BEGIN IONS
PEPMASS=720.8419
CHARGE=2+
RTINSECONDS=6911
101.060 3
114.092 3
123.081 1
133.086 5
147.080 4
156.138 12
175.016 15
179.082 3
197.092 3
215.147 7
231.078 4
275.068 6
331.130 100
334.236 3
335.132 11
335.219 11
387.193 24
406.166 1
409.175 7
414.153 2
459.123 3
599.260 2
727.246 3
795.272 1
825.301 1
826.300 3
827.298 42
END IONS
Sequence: no peptide assigned

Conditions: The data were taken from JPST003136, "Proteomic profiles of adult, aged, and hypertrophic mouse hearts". The sample analysed here came from Mus musculus. The sample: strain: C57BL/6J; material: heart left ventricle. Protease: trypsin. Instrument = Q Exactive; fragmentation = HCD.